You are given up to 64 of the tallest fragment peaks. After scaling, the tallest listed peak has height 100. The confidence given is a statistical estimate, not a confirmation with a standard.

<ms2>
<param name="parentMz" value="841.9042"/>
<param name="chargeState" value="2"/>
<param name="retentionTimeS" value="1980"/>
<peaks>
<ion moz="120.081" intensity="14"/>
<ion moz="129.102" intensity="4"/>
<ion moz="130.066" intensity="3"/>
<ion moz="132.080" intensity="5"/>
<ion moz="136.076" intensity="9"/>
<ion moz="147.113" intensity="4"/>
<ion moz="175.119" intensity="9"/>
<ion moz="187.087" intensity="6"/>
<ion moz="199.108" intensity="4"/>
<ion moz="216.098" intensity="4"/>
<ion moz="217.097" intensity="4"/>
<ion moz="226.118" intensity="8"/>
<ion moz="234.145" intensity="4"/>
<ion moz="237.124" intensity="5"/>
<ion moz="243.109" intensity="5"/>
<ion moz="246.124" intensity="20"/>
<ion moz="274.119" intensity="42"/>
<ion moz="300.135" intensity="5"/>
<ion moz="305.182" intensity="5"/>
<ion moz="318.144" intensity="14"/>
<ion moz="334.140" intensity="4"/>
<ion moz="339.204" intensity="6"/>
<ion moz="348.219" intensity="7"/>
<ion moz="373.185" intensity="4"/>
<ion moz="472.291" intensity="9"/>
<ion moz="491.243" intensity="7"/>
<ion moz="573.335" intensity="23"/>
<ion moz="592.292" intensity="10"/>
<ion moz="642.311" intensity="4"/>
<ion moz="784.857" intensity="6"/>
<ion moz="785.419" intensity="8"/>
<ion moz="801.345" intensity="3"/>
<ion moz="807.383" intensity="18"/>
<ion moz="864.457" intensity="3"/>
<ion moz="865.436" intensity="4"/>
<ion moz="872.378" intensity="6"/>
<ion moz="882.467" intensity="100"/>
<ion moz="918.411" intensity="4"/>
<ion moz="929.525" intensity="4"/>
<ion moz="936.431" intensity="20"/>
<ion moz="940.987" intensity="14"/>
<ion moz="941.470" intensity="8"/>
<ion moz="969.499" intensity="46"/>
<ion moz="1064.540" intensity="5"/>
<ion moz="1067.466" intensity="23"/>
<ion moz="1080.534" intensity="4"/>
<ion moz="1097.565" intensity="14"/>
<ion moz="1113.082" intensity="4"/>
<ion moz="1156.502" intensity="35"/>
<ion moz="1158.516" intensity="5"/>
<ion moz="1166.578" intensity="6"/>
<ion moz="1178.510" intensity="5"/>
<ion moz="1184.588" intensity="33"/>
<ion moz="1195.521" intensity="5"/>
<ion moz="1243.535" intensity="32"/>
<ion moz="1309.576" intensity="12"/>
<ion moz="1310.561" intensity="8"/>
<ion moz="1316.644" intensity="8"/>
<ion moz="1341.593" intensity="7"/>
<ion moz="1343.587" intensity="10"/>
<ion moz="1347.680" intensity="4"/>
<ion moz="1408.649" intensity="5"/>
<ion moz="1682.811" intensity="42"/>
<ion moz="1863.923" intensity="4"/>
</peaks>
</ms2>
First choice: FSTYSQSPPDTPSLR (confidence 99%)
Mods: none
Elemental formula: C74H111N19O26
Explained intensity: 47%
Bond coverage: 9 of 14
From protein: Rho family-interacting cell polarization regulator 1 (RIPOR1, Q6ZS17)
Location: 345-359
Species: Homo sapiens
Order not shown by the fragments: F1-T3, P9-D10, P12-L14
Assigned peaks: imm. F (120.08), imm. Y (136.08), y1+ (175.12), TP internal (199.11), SQ internal (216.10), b2-H2O+ (217.10), b3-H2O+ (318.14), y4+ (472.29), y5+ (573.34), y7+ (785.42), b7+ (801.35), y8-H2O+ (864.46), y8-NH3+ (865.44), y8+ (882.47), y9+ (969.50), y10-NH3+ (1080.53), y10+ (1097.57), y11-H2O+ (1166.58), y11+ (1184.59), y12+ (1347.68), precursor+ (1682.81)

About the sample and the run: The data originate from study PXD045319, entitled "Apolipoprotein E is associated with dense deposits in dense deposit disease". Sample from Homo sapiens. FFPE kidney sections; glomeruli laser-microdissected, heat-extracted in Tris/zwittergent, reduced (TCEP), alkylated, trypsin/LysC digested; nanoLC C18 80-min gradient, DDA on Orbitrap Exploris 480 or Q Exactive HF. Digested with trypsin.